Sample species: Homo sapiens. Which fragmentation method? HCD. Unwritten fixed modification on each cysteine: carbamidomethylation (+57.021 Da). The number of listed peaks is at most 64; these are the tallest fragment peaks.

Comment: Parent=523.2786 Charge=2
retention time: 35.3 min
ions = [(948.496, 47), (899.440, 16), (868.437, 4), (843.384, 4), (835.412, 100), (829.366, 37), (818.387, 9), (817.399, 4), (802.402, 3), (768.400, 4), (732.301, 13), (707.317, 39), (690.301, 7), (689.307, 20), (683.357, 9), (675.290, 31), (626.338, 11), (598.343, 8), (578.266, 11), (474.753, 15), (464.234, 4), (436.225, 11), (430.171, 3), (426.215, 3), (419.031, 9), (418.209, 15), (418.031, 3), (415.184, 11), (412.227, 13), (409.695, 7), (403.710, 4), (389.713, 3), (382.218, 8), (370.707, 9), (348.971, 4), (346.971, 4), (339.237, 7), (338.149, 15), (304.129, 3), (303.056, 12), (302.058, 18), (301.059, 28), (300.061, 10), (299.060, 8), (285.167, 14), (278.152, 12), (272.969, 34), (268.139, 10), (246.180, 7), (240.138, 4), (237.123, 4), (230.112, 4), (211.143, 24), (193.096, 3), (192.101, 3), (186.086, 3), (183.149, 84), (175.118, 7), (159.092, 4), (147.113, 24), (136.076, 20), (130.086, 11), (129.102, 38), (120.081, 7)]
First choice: PLKENWMK [secure]
Mods: none
Molecular formula: C48H76N12O12S
Precursor mass error: +0.0 ppm
Bonds covered: 6 of 7
Protein match: RNA-binding protein PNO1 (PNO1, Q9NRX1)
Protein's organism: Homo sapiens
Neutral mass: 1044.543 Da
Residues whose order the peaks leave open: E4-N5
Annotation: 147.113 = y1+; 278.152 = y2+; 464.234 = y3+; 707.317 = y5+; 835.412 = y6+; 418.209 = y6++; 948.496 = y7+; 474.753 = y7++; 211.143 = b2+; 339.237 = b3+; 768.400 = b6+; 899.440 = b7+; 129.102 = y1-H2O+; 130.086 = y1-NH3+; 689.307 = y5-H2O+; 817.399 = y6-H2O+; 818.387 = y6-NH3+; 409.695 = y6-NH3++; 183.149 = a2+; 430.171 = internal ENW; 159.092 = W immonium